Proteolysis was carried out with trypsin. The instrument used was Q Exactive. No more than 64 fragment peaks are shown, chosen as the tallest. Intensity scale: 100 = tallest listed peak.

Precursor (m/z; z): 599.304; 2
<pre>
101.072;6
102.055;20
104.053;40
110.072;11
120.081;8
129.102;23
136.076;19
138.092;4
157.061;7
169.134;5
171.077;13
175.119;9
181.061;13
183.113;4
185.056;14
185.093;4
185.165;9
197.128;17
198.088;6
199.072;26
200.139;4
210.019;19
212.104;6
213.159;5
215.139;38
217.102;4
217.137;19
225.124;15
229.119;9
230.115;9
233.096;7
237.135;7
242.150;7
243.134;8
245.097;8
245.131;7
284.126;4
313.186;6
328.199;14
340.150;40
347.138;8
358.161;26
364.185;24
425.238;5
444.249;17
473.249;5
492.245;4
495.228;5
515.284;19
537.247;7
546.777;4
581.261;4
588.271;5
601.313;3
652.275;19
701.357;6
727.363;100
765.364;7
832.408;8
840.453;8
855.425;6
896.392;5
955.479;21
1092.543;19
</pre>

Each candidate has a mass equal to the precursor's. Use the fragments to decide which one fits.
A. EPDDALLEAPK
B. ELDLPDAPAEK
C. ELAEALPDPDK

B; ELDLPDAPAEK. How many b and y ions does each candidate match? 1 for A, 8 for B and 2 for C.

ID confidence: high, 99%
Interpreted peaks:
* 102.055 = a_1
* 129.102 = y_1-H2O
* 215.139 = a_2
* 225.124 = b_2-H2O
* 229.119 = internal LD
* 243.134 = b_2
* 284.126 = internal PDA
* 340.150 = b_3-H2O
* 358.161 = b_3
* 364.185 = y_7 2+
* 444.249 = y_4
* 515.284 = y_5
* 581.261 = internal PDAPAE
* 727.363 = y_7
* 840.453 = y_8
* 955.479 = y_9